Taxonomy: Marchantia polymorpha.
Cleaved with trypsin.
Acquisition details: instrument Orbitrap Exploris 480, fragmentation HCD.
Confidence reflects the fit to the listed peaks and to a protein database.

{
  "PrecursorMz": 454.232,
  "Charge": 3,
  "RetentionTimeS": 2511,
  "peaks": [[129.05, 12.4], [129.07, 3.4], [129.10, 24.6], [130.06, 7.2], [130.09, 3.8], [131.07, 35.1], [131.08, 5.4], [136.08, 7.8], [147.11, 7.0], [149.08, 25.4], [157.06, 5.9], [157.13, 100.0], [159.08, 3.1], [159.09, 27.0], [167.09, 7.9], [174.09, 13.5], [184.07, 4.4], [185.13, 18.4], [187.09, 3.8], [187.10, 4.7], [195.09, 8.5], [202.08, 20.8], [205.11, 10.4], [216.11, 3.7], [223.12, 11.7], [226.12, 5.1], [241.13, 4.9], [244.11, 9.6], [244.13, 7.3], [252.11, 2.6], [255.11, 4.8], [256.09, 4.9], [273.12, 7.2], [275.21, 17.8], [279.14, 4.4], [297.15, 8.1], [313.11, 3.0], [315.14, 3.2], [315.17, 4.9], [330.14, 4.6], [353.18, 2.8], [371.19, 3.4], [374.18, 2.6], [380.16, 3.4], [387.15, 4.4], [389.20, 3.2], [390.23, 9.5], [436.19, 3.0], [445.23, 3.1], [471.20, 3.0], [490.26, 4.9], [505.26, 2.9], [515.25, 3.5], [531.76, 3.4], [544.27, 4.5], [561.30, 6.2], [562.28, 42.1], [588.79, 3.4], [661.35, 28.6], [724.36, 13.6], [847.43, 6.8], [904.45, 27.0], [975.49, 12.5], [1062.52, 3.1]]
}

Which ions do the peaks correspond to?
y1 +K	147.11
y2 +K	275.21
y3 +D	390.23
y4 +D	505.26
y5 +G	562.28
y6 +V	661.35
y7 +W	847.43
y8 +G	904.45
y9 +A	975.49
y10 +S	1062.52
y10^2	531.76
y11^2 +N	588.79
b2 +AI	185.13
y1-18	129.10
y1-17	130.09
y4-18^2	244.13
y5-18	544.27
a2	157.13
internal AG	129.07
internal SA-28	131.08
internal SA	159.08
internal NS-28	174.09
internal NS-18	184.07
internal NS	202.08
internal GW-28	216.11
internal GW	244.11
internal NSA-18	255.11
internal NSA	273.12
internal INS-18	297.15
internal AGW	315.14
internal INS	315.17
internal NSAG	330.14
internal VGDD	387.15
imm. W	159.09

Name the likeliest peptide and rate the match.
AINSAGWVGDDKK
Confidence in the match: 99%

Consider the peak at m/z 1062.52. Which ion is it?
Identity of m/z 1062.52: y10 - the last 10 residues (SAGWVGDDKK), charge 1+.

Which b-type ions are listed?
b2.

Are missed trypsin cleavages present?
The count is 1, after K12.